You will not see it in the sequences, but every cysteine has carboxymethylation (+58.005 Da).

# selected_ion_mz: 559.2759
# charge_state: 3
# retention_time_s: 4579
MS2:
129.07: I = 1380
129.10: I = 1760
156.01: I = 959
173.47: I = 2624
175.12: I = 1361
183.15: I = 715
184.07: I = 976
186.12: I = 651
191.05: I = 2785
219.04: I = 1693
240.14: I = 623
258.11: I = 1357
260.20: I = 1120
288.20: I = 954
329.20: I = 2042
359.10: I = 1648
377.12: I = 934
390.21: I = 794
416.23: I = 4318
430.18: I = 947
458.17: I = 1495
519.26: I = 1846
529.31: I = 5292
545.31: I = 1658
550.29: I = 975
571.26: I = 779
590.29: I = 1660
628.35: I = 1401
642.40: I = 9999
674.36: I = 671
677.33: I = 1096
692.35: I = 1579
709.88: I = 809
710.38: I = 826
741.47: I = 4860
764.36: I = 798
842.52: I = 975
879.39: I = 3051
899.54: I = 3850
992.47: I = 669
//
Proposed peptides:
* SSTPLPTIS[Formyl]SSAENTR - highly likely, 85%
* SSTPLPTISS[Formyl]SAENTR - less likely, 5%
The doubt is over which residue is modified.
Modifications: formylation on S9 | Share of listed intensity explained: 19% | Cleavages seen: 8 of 15 | Protein match: Lamina-associated polypeptide 2, isoform alpha (TMPO, P42166) | Location: 158-173 | Protein's organism: Homo sapiens | Precursor neutral mass: 1674.806 Da | Stretches of unproven order: S1-T7, N14-T15
What each peak is for the first candidate:
175.12 → y1
390.21 → y3
519.26 → y4
590.29 → y5
677.33 → y6
764.36 → y7
879.39 → y8
992.47 → y9
692.35 → y13-NH3^2
258.11 → b3-H2O

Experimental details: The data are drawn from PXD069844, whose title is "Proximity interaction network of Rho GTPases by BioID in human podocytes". The biological material was derived from Homo sapiens. The sample: material: immortalized podocytes, streptavidin pulldown; treatment: BioID bait Rac1; genotype: nucleotide-free mutant. Enzyme: trypsin. Data were collected on Orbitrap Fusion.